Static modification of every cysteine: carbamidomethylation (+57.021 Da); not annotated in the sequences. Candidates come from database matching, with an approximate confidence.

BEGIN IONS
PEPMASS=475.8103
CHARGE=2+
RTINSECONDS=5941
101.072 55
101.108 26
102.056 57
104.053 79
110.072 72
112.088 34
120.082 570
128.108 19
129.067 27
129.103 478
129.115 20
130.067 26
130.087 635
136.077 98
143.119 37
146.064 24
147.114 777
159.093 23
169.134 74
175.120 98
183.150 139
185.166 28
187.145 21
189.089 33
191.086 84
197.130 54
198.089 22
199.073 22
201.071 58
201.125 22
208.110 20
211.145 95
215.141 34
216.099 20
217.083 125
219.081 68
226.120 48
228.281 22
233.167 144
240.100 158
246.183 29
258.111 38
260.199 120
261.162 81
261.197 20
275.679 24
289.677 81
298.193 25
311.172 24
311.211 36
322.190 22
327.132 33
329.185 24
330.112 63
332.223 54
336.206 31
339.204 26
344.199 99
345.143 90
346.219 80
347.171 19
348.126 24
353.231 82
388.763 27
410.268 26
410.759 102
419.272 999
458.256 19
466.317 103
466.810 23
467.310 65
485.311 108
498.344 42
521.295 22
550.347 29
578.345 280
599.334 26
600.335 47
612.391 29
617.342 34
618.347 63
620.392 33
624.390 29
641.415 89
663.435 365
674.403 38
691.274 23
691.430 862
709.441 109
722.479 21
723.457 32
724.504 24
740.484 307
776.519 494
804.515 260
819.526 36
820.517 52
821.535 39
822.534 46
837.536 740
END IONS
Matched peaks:
- y1 +K, 147.114
- y2 +I, 260.199
- y5 +PGA, 485.311
- y6 +R, 641.415
- y7 +V, 740.484
- y8 +P, 837.536
- y8 2+, 419.272
- b2 +LP, 211.145
- b4 +VR, 466.317
- b6 +PG, 620.392
- b7 +A, 691.430
- b7 2+, 346.219
- b8 +I, 804.515
- y1-H2O, 129.103
- y1-NH3, 130.087
- y6-NH3, 624.390
- y7-NH3, 723.457
- y8-NH3, 820.517
- y8-NH3 2+, 410.759
- b7-NH3, 674.403
- a2, 183.150
- a7, 663.435
- a8, 776.519
- p-H2O 2+, 466.810
- int. GA-CO, 101.072
- int. GA, 129.067
- int. PV-CO, 169.134
- int. PV, 197.130
- int. PGA, 226.120
- int. PGAI, 339.204
- int. PVR, 353.231
- int. PVRPGA, 578.345
- imm K, 101.108
- imm R-NH3, 112.088
- imm R, 129.115
Best hit: LPVRPGAIK 90%
Modifications: none
Formula: C44H79N13O10
Share of listed intensity explained: 69%
Precursor neutral mass: 949.606 Da

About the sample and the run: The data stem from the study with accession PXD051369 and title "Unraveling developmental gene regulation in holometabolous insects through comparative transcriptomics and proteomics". organism=Bombyx mori. Sample details: material: whole animal; time: egg, freshly laid (white); stage: egg. Enzyme: trypsin. The mass spectrometer used was Orbitrap Exploris 480, with HCD as the fragmentation method.